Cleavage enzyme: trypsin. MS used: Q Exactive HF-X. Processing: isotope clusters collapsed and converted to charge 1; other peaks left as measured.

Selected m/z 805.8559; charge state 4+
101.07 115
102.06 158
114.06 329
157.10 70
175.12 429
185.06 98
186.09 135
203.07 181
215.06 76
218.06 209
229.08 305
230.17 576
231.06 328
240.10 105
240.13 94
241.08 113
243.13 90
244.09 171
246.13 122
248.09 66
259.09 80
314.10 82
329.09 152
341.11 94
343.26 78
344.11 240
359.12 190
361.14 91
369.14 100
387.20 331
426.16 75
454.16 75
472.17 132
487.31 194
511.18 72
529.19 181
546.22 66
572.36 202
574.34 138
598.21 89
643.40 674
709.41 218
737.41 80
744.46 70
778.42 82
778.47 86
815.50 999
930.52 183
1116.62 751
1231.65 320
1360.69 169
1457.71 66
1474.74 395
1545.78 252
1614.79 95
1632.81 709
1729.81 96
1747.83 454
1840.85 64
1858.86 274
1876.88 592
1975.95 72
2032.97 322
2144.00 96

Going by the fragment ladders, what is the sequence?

The precursor is at m/z 805.8559, its charge is 4+, and its neutral mass is 3219.394 Da.

Reading the y ions from the C-terminus, with water plus a proton (19.018) as the start:
y1 175.12: +156.10 = R
y3 387.20: +212.08 = a gap consistent with D + P
y4 744.46: +357.26 = K(+229.16)
y5 815.50: +71.04 = A
y6 930.52: +115.02 = D
y8 1116.62: +186.10 = a gap consistent with S + V
y9 1231.65: +115.03 = D
y10 1360.69: +129.04 = E
y11 1474.74: +114.05 = N
y12 1545.78: +71.04 = A
y13 1632.81: +87.03 = S
y14 1747.83: +115.02 = D
y15 1876.88: +129.05 = E
y16 1975.95: +99.07 = V
y17 2032.97: +57.02 = G
From the end of the y ladder to the whole peptide (MH+): 1187.43 = a gap that this step does not resolve

b ions, from the N-terminus, starting at a proton (1.007):
b1 114.06: +113.05 = A with the terminal +42.01
b2 229.08: +115.02 = D
b3 344.11: +115.03 = D
b4 472.17: +128.06 = Q
b5 529.19: +57.02 = G

Joining the ladders at b 529.19 and y 2032.97: 659.25 = a gap that this step does not resolve

Putting the steps together: (+42.01)-ADDQG<659.25>GVEDSANED<186.10>DAK(+229.16)<212.08>R. This is not a full sequence.

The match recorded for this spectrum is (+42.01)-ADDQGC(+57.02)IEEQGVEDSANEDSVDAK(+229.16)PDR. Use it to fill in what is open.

- C(+57.02)IEEQ: calculated 659.258, observed 659.25
- SV: calculated 186.100, observed 186.10
- PD: calculated 212.080, observed 212.08
The peptide's calculated mass is 3219.395 Da.

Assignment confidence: near certain
Annotated peaks: 175.12 y1; 387.20 y3; 744.46 y4; 815.50 y5; 930.52 y6; 1116.62 y8; 1231.65 y9; 1360.69 y10; 1474.74 y11; 1545.78 y12; 1632.81 y13; 1747.83 y14; 1876.88 y15; 1975.95 y16; 2032.97 y17; 114.06 b1; 229.08 b2; 344.11 b3; 472.17 b4; 529.19 b5; 1457.71 y11-NH3; 1614.79 y13-H2O; 1729.81 y14-H2O; 1858.86 y15-H2O; 2144.00 y18-NH3; 454.16 b4-H2O; 511.18 b5-H2O; 157.10 internal GV; 185.06 internal DS-H2O; 186.09 internal QG; 203.07 internal DS; 218.06 internal GC(+57.02); 231.06 internal DD; 241.08 internal EE-H2O; 243.13 internal IE; 244.09 internal DQ; 259.09 internal EE; 359.12 internal DDQ; 643.40 internal VDAK(+229.16); 101.07 imm(Q); 102.06 imm(E); 230.17 cleaved tag